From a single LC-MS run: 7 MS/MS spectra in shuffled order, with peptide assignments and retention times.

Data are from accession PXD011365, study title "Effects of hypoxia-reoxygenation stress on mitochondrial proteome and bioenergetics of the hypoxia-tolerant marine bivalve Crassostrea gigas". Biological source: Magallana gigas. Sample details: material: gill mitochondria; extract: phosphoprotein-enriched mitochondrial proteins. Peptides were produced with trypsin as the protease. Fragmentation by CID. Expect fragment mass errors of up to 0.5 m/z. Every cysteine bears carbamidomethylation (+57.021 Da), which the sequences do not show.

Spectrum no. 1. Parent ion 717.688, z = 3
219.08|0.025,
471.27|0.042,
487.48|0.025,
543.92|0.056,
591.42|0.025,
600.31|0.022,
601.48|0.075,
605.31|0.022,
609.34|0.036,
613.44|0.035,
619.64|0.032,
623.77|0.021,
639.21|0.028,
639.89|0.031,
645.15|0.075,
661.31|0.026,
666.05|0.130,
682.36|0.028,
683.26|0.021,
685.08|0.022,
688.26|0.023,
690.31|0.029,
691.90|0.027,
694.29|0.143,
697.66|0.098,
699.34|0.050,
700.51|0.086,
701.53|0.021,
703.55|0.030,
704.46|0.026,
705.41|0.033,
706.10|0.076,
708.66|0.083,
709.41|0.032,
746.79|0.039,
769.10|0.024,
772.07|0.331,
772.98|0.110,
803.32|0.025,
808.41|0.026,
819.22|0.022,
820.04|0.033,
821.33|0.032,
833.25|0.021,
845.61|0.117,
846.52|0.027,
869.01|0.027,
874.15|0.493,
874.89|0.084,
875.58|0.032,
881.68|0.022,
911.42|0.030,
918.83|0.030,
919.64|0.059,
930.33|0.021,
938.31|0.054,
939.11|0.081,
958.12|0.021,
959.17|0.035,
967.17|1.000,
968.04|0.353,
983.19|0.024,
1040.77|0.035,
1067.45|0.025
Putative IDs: {"AFGEGFIVEDLNEMKAPQR": 0.99}
Fragment annotation:
219.08|0.025 [b(2)],
471.27|0.042 [y(4)],
487.48|0.025 [unknown],
543.92|0.056 [y(9)²⁺],
591.42|0.025 [unknown],
600.31|0.022 [unknown],
601.48|0.075 [y(10)²⁺],
605.31|0.022 [unknown],
609.34|0.036 [b(6)],
613.44|0.035 [unknown],
619.64|0.032 [unknown],
623.77|0.021 [unknown],
639.21|0.028 [unknown],
639.89|0.031 [unknown],
645.15|0.075 [unknown],
661.31|0.026 [unknown],
666.05|0.130 [y(11)²⁺],
682.36|0.028 [unknown],
683.26|0.021 [unknown],
685.08|0.022 [unknown],
688.26|0.023 [unknown],
690.31|0.029 [unknown],
691.90|0.027 [unknown],
694.29|0.143 [y(18)³⁺ or a(7)],
697.66|0.098 [unknown],
699.34|0.050 [unknown],
700.51|0.086 [unknown],
701.53|0.021 [unknown],
703.55|0.030 [unknown],
704.46|0.026 [unknown],
705.41|0.033 [unknown],
706.10|0.076 [unknown],
708.66|0.083 [unknown],
709.41|0.032 [unknown],
746.79|0.039 [unknown],
769.10|0.024 [unknown],
772.07|0.331 [y(13)²⁺],
772.98|0.110 [unknown],
803.32|0.025 [unknown],
808.41|0.026 [unknown],
819.22|0.022 [unknown],
820.04|0.033 [unknown],
821.33|0.032 [b(8)],
833.25|0.021 [unknown],
845.61|0.117 [y(14)²⁺],
846.52|0.027 [unknown],
869.01|0.027 [unknown],
874.15|0.493 [y(15)²⁺],
874.89|0.084 [unknown],
875.58|0.032 [unknown],
881.68|0.022 [unknown],
911.42|0.030 [unknown],
918.83|0.030 [unknown],
919.64|0.059 [unknown],
930.33|0.021 [unknown],
938.31|0.054 [unknown],
939.11|0.081 [unknown],
958.12|0.021 [unknown],
959.17|0.035 [unknown],
967.17|1.000 [y(17)²⁺],
968.04|0.353 [unknown],
983.19|0.024 [unknown],
1040.77|0.035 [unknown],
1067.45|0.025 [unknown]
RT: 120.5 min

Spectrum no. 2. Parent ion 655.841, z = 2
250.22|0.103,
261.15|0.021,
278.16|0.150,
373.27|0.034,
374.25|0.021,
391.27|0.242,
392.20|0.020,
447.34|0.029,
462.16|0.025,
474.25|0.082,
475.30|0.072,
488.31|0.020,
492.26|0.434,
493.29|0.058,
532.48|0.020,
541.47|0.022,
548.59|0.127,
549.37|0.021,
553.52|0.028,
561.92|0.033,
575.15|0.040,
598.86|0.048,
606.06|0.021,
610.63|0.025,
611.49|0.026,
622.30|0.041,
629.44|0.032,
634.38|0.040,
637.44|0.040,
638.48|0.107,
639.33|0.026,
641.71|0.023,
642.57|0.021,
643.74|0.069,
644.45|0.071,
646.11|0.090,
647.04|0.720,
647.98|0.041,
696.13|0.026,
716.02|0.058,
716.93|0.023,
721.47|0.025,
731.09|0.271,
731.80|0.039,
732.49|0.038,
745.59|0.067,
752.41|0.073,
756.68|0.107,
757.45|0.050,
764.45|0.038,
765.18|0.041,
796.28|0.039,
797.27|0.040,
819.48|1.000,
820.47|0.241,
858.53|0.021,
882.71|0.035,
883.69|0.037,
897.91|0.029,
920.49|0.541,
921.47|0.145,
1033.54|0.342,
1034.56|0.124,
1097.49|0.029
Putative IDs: {"NYLTPAYELAR": 0.99}
Fragment annotation:
250.22|0.103 [a(2)],
261.15|0.021 [b(2)-NH3],
278.16|0.150 [b(2)],
373.27|0.034 [b(3)-H2O],
374.25|0.021 [unknown],
391.27|0.242 [b(3)],
392.20|0.020 [b(3) M+1],
447.34|0.029 [unknown],
462.16|0.025 [unknown],
474.25|0.082 [b(4)-H2O],
475.30|0.072 [unknown],
488.31|0.020 [y(4)],
492.26|0.434 [b(4)],
493.29|0.058 [b(4) M+1],
532.48|0.020 [unknown],
541.47|0.022 [unknown],
548.59|0.127 [unknown],
549.37|0.021 [unknown],
553.52|0.028 [unknown],
561.92|0.033 [unknown],
575.15|0.040 [unknown],
598.86|0.048 [y(10)²⁺],
606.06|0.021 [unknown],
610.63|0.025 [unknown],
611.49|0.026 [unknown],
622.30|0.041 [unknown],
629.44|0.032 [unknown],
634.38|0.040 [y(5)-NH3],
637.44|0.040 [unknown],
638.48|0.107 [unknown],
639.33|0.026 [unknown],
641.71|0.023 [unknown],
642.57|0.021 [unknown],
643.74|0.069 [unknown],
644.45|0.071 [unknown],
646.11|0.090 [unknown],
647.04|0.720 [prec-H2O²⁺],
647.98|0.041 [unknown],
696.13|0.026 [unknown],
716.02|0.058 [unknown],
716.93|0.023 [unknown],
721.47|0.025 [unknown],
731.09|0.271 [unknown],
731.80|0.039 [unknown],
732.49|0.038 [unknown],
745.59|0.067 [unknown],
752.41|0.073 [unknown],
756.68|0.107 [unknown],
757.45|0.050 [unknown],
764.45|0.038 [unknown],
765.18|0.041 [unknown],
796.28|0.039 [unknown],
797.27|0.040 [unknown],
819.48|1.000 [y(7)],
820.47|0.241 [y(7) M+1],
858.53|0.021 [unknown],
882.71|0.035 [unknown],
883.69|0.037 [unknown],
897.91|0.029 [unknown],
920.49|0.541 [y(8)],
921.47|0.145 [y(8) M+1],
1033.54|0.342 [y(9)],
1034.56|0.124 [y(9) M+1],
1097.49|0.029 [unknown]
RT: 83.8 min

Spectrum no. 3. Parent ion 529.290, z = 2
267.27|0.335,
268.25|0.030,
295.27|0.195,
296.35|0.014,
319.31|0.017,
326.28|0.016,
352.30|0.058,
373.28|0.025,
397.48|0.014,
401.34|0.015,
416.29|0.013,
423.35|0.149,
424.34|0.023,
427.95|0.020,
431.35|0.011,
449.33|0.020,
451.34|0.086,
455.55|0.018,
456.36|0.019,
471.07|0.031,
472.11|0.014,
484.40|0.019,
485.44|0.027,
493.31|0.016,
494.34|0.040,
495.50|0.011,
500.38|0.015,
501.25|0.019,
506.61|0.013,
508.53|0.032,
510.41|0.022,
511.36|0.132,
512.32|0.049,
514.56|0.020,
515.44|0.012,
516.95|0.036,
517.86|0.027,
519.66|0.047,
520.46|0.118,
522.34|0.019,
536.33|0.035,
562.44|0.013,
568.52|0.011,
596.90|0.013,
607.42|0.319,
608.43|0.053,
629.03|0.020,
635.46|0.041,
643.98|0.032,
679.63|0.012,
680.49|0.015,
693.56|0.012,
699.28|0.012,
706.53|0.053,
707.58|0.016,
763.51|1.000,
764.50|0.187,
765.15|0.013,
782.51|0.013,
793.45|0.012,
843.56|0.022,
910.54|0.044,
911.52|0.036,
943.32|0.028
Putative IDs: {"FFGVALFEK": 0.99}
Fragment annotation:
267.27|0.335 [a(2)],
268.25|0.030 [unknown],
295.27|0.195 [b(2)],
296.35|0.014 [unknown],
319.31|0.017 [unknown],
326.28|0.016 [unknown],
352.30|0.058 [b(3)],
373.28|0.025 [unknown],
397.48|0.014 [unknown],
401.34|0.015 [unknown],
416.29|0.013 [unknown],
423.35|0.149 [y(3)],
424.34|0.023 [y(3) M+1],
427.95|0.020 [unknown],
431.35|0.011 [unknown],
449.33|0.020 [unknown],
451.34|0.086 [b(4)],
455.55|0.018 [unknown],
456.36|0.019 [unknown],
471.07|0.031 [unknown],
472.11|0.014 [unknown],
484.40|0.019 [unknown],
485.44|0.027 [unknown],
493.31|0.016 [unknown],
494.34|0.040 [a(5)],
495.50|0.011 [unknown],
500.38|0.015 [unknown],
501.25|0.019 [unknown],
506.61|0.013 [unknown],
508.53|0.032 [unknown],
510.41|0.022 [unknown],
511.36|0.132 [unknown],
512.32|0.049 [unknown],
514.56|0.020 [unknown],
515.44|0.012 [unknown],
516.95|0.036 [unknown],
517.86|0.027 [unknown],
519.66|0.047 [unknown],
520.46|0.118 [prec-H2O²⁺],
522.34|0.019 [unknown],
536.33|0.035 [y(4)],
562.44|0.013 [unknown],
568.52|0.011 [unknown],
596.90|0.013 [unknown],
607.42|0.319 [y(5)],
608.43|0.053 [y(5) M+1],
629.03|0.020 [unknown],
635.46|0.041 [b(6)],
643.98|0.032 [unknown],
679.63|0.012 [unknown],
680.49|0.015 [unknown],
693.56|0.012 [unknown],
699.28|0.012 [unknown],
706.53|0.053 [y(6)],
707.58|0.016 [y(6) M+1],
763.51|1.000 [y(7)],
764.50|0.187 [unknown],
765.15|0.013 [unknown],
782.51|0.013 [unknown],
793.45|0.012 [unknown],
843.56|0.022 [unknown],
910.54|0.044 [y(8)],
911.52|0.036 [b(8)],
943.32|0.028 [unknown]
RT: 123.9 min

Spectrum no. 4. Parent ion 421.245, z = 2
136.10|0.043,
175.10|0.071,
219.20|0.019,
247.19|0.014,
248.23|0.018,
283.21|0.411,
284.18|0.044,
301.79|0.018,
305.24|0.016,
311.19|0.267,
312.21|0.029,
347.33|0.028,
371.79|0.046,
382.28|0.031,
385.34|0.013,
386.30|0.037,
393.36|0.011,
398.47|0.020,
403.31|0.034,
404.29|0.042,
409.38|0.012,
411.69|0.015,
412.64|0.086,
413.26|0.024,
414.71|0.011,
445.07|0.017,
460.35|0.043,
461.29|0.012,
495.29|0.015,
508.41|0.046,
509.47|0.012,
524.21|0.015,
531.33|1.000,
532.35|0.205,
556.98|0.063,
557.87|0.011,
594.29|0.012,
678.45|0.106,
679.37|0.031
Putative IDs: {"YFALVTK": 0.99}
Fragment annotation:
136.10|0.043 [unknown],
175.10|0.071 [unknown],
219.20|0.019 [unknown],
247.19|0.014 [unknown],
248.23|0.018 [unknown],
283.21|0.411 [a(2)],
284.18|0.044 [unknown],
301.79|0.018 [unknown],
305.24|0.016 [unknown],
311.19|0.267 [b(2)],
312.21|0.029 [unknown],
347.33|0.028 [y(3)],
371.79|0.046 [unknown],
382.28|0.031 [b(3)],
385.34|0.013 [unknown],
386.30|0.037 [unknown],
393.36|0.011 [unknown],
398.47|0.020 [unknown],
403.31|0.034 [unknown],
404.29|0.042 [unknown],
409.38|0.012 [unknown],
411.69|0.015 [unknown],
412.64|0.086 [unknown],
413.26|0.024 [unknown],
414.71|0.011 [unknown],
445.07|0.017 [unknown],
460.35|0.043 [y(4)],
461.29|0.012 [y(4) M+1],
495.29|0.015 [unknown],
508.41|0.046 [unknown],
509.47|0.012 [unknown],
524.21|0.015 [unknown],
531.33|1.000 [y(5)],
532.35|0.205 [y(5) M+1],
556.98|0.063 [unknown],
557.87|0.011 [unknown],
594.29|0.012 [unknown],
678.45|0.106 [y(6)],
679.37|0.031 [y(6) M+1]
RT: 63.9 min

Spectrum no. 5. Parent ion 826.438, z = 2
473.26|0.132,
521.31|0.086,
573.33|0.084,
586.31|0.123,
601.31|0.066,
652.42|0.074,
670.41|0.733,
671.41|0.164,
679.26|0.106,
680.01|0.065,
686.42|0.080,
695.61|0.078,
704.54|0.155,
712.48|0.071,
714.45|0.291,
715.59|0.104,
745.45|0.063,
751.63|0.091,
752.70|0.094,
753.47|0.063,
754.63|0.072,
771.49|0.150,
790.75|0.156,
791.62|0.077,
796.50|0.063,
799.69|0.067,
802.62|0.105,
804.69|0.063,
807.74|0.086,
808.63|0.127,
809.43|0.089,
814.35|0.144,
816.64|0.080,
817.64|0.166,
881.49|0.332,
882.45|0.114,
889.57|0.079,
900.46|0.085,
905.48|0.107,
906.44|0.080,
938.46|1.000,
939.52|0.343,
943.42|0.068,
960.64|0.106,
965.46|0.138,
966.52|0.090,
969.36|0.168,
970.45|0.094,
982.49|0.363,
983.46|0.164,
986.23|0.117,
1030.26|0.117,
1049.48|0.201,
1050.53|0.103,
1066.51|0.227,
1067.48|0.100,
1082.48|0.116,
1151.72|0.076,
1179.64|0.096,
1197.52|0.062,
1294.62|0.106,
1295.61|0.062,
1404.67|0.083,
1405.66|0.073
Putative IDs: {"MLLDLQGPNPPDITK": 0.99}
Fragment annotation:
473.26|0.132 [b(4)],
521.31|0.086 [unknown],
573.33|0.084 [y(5)],
586.31|0.123 [b(5)],
601.31|0.066 [unknown],
652.42|0.074 [y(6)-H2O],
670.41|0.733 [y(6)],
671.41|0.164 [y(6) M+1],
679.26|0.106 [unknown],
680.01|0.065 [unknown],
686.42|0.080 [a(6)],
695.61|0.078 [unknown],
704.54|0.155 [y(13)²⁺],
712.48|0.071 [unknown],
714.45|0.291 [b(6)],
715.59|0.104 [b(6) M+1],
745.45|0.063 [unknown],
751.63|0.091 [unknown],
752.70|0.094 [unknown],
753.47|0.063 [unknown],
754.63|0.072 [unknown],
771.49|0.150 [b(7)],
790.75|0.156 [unknown],
791.62|0.077 [unknown],
796.50|0.063 [unknown],
799.69|0.067 [unknown],
802.62|0.105 [unknown],
804.69|0.063 [unknown],
807.74|0.086 [unknown],
808.63|0.127 [unknown],
809.43|0.089 [unknown],
814.35|0.144 [unknown],
816.64|0.080 [unknown],
817.64|0.166 [prec-H2O²⁺],
881.49|0.332 [y(8)],
882.45|0.114 [y(8) M+1],
889.57|0.079 [unknown],
900.46|0.085 [unknown],
905.48|0.107 [unknown],
906.44|0.080 [unknown],
938.46|1.000 [y(9)],
939.52|0.343 [y(9) M+1],
943.42|0.068 [unknown],
960.64|0.106 [unknown],
965.46|0.138 [b(9)-NH3],
966.52|0.090 [b(9)-NH3 M+1],
969.36|0.168 [unknown],
970.45|0.094 [unknown],
982.49|0.363 [b(9)],
983.46|0.164 [b(9) M+1],
986.23|0.117 [unknown],
1030.26|0.117 [unknown],
1049.48|0.201 [unknown],
1050.53|0.103 [unknown],
1066.51|0.227 [y(10)],
1067.48|0.100 [y(10) M+1],
1082.48|0.116 [unknown],
1151.72|0.076 [unknown],
1179.64|0.096 [y(11)],
1197.52|0.062 [unknown],
1294.62|0.106 [y(12)],
1295.61|0.062 [y(12) M+1],
1404.67|0.083 [b(13)],
1405.66|0.073 [b(13) M+1]
RT: 111.4 min

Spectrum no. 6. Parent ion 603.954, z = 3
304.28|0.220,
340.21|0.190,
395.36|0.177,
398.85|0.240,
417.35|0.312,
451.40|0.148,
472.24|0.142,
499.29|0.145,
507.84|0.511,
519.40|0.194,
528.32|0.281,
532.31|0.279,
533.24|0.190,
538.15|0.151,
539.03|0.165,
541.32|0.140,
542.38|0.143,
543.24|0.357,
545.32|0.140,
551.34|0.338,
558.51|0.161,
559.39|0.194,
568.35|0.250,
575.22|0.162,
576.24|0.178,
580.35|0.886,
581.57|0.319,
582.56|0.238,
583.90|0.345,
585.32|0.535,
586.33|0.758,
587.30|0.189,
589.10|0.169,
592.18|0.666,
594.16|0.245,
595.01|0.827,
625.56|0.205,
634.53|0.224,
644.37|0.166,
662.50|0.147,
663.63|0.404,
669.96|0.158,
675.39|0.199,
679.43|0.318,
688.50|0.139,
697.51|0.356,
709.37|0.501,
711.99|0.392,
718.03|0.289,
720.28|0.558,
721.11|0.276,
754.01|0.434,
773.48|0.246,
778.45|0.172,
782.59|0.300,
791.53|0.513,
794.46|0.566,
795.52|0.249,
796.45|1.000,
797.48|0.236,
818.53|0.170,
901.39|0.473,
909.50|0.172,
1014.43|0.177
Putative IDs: {"DLENATEQLSEYLER": 0.99}
Fragment annotation:
304.28|0.220 [y(2)],
340.21|0.190 [b(3)-H2O],
395.36|0.177 [unknown],
398.85|0.240 [y(6)²⁺],
417.35|0.312 [y(3)],
451.40|0.148 [b(8)²⁺],
472.24|0.142 [b(4)],
499.29|0.145 [unknown],
507.84|0.511 [b(9)²⁺],
519.40|0.194 [y(8)²⁺],
528.32|0.281 [unknown],
532.31|0.279 [unknown],
533.24|0.190 [unknown],
538.15|0.151 [unknown],
539.03|0.165 [unknown],
541.32|0.140 [unknown],
542.38|0.143 [b(10)-H2O²⁺],
543.24|0.357 [b(5)],
545.32|0.140 [unknown],
551.34|0.338 [b(10)²⁺],
558.51|0.161 [unknown],
559.39|0.194 [unknown],
568.35|0.250 [unknown],
575.22|0.162 [unknown],
576.24|0.178 [unknown],
580.35|0.886 [y(4)],
581.57|0.319 [unknown],
582.56|0.238 [unknown],
583.90|0.345 [y(9)²⁺],
585.32|0.535 [unknown],
586.33|0.758 [unknown],
587.30|0.189 [unknown],
589.10|0.169 [unknown],
592.18|0.666 [unknown],
594.16|0.245 [unknown],
595.01|0.827 [unknown],
625.56|0.205 [unknown],
634.53|0.224 [y(10)²⁺],
644.37|0.166 [b(6)],
662.50|0.147 [unknown],
663.63|0.404 [unknown],
669.96|0.158 [y(11)²⁺],
675.39|0.199 [unknown],
679.43|0.318 [unknown],
688.50|0.139 [b(12)-H2O²⁺],
697.51|0.356 [b(12)²⁺],
709.37|0.501 [y(5)],
711.99|0.392 [unknown],
718.03|0.289 [unknown],
720.28|0.558 [unknown],
721.11|0.276 [unknown],
754.01|0.434 [b(13)²⁺],
773.48|0.246 [b(7)],
778.45|0.172 [unknown],
782.59|0.300 [unknown],
791.53|0.513 [y(13)²⁺],
794.46|0.566 [unknown],
795.52|0.249 [unknown],
796.45|1.000 [y(6)],
797.48|0.236 [y(6) M+1],
818.53|0.170 [b(14)²⁺],
901.39|0.473 [b(8)],
909.50|0.172 [y(7)],
1014.43|0.177 [b(9)]
RT: 143.9 min

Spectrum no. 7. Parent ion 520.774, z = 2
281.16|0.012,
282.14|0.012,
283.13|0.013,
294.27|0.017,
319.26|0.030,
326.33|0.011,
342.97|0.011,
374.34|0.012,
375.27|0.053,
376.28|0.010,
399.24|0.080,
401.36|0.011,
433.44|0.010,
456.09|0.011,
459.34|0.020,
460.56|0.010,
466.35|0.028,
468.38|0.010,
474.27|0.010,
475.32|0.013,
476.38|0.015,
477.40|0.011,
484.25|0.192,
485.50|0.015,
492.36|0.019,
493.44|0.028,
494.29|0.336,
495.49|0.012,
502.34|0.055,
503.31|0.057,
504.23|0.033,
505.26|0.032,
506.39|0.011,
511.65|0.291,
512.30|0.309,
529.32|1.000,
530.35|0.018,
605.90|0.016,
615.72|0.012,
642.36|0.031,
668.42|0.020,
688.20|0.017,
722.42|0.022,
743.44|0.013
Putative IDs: {"[-17.0265]-QWTLPIDGK": 0.99}
Fragment annotation:
281.16|0.012 [unknown],
282.14|0.012 [unknown],
283.13|0.013 [unknown],
294.27|0.017 [unknown],
319.26|0.030 [y(3)],
326.33|0.011 [unknown],
342.97|0.011 [unknown],
374.34|0.012 [unknown],
375.27|0.053 [unknown],
376.28|0.010 [unknown],
399.24|0.080 [b(3)],
401.36|0.011 [unknown],
433.44|0.010 [unknown],
456.09|0.011 [unknown],
459.34|0.020 [unknown],
460.56|0.010 [unknown],
466.35|0.028 [unknown],
468.38|0.010 [unknown],
474.27|0.010 [unknown],
475.32|0.013 [unknown],
476.38|0.015 [unknown],
477.40|0.011 [unknown],
484.25|0.192 [a(4)],
485.50|0.015 [unknown],
492.36|0.019 [unknown],
493.44|0.028 [unknown],
494.29|0.336 [b(4)-H2O],
495.49|0.012 [unknown],
502.34|0.055 [unknown],
503.31|0.057 [unknown],
504.23|0.033 [unknown],
505.26|0.032 [unknown],
506.39|0.011 [unknown],
511.65|0.291 [prec-H2O²⁺],
512.30|0.309 [unknown],
529.32|1.000 [y(5)],
530.35|0.018 [y(5) M+1],
605.90|0.016 [unknown],
615.72|0.012 [unknown],
642.36|0.031 [y(6)],
668.42|0.020 [unknown],
688.20|0.017 [unknown],
722.42|0.022 [b(6)],
743.44|0.013 [unknown]
RT: 124.3 min